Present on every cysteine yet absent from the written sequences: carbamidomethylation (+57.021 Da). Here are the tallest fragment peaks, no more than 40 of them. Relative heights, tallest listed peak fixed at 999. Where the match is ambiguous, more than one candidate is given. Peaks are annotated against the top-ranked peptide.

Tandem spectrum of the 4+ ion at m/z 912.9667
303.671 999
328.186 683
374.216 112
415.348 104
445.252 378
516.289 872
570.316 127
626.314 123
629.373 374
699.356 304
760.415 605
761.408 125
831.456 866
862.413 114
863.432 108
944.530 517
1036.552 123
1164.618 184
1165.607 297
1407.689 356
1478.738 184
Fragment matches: 374.216 [y3]; 445.252 [y4]; 516.289 [y5]; 629.373 [y6]; 760.415 [y7]; 831.456 [y8]; 944.530 [y9]; 1164.618 [y11]; 1407.689 [y14]; 1478.738 [y15]; 328.186 [b3]; 570.316 [b5]; 699.356 [b6]; 862.413 [b7]; 626.314 [int(PQASIE)]
Ranking:
- DIVLEEYPQASIEIVDTLAAAGGEGYLAMLAAQAR	0.90
PTMs: none
Molecular formula: C161H258N40O54S
Theoretical neutral mass: 3647.8393 Da
Explained intensity: 77%
Cleavages seen: 14 of 34
Organism: Streptococcus mutans
Measured neutral mass: 3647.838 Da
Order not shown by the fragments: D1-V3, L4-E5, P8-A20, G22-E24, G25-Y26, Q33-R35

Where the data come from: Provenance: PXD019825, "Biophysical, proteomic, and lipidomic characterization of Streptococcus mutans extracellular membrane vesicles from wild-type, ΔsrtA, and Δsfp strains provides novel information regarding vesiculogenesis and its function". Derived from Streptococcus mutans serotype C. Recorded for this sample: material: cytoplasmic membrane; medium: Terleckyj defined medium; genotype: wild type. The proteins had been digested by trypsin. For these measurements the instrument was Q Exactive HF.